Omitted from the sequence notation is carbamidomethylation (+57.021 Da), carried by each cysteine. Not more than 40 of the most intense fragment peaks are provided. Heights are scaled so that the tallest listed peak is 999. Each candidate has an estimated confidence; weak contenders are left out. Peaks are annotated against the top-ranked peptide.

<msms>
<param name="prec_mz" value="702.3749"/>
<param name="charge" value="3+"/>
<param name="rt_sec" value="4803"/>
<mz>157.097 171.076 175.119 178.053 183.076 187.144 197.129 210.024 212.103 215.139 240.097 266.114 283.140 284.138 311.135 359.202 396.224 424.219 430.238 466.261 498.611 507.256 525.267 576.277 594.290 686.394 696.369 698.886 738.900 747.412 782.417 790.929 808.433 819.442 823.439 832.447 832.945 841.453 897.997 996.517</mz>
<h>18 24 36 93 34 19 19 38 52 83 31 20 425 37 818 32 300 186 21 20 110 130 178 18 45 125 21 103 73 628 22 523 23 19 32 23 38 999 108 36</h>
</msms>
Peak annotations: y1 175.119 | b2 183.076 | int(IT-CO) 187.144 | int(IT-H2O) 197.129 | a3 212.103 | int(IT) 215.139 | b3 240.097 | a4 283.140 | b4 311.135 | y3 359.202 | a5 396.224 | b5 424.219 | y4 430.238 | b6-H2O 507.256 | b6 525.267 | b7-H2O 594.290 | y7 686.394 | precursor-H2O+++ 696.369 | y14++ 698.886 | y15-NH3++ 738.900 | y15++ 747.412 | y16-NH3++ 782.417 | y16++ 790.929 | y17-H2O++ 832.447 | y17-NH3++ 832.945 | y17++ 841.453 | y18++ 897.997
Likeliest peptide: (pyro)-QAGAITSPPAALRSDAGKAPSR
Est. probability: 0.99
Share of listed intensity explained: 91%
Bonds covered: 11 of 21
Observed mass: 2104.103 Da

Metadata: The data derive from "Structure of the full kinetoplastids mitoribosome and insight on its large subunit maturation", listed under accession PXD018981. The study's record names Leishmania tarentolae and Trypanosoma cruzi cruzi. Protease used: trypsin. Precursors were fragmented using HCD; instrument: Q Exactive.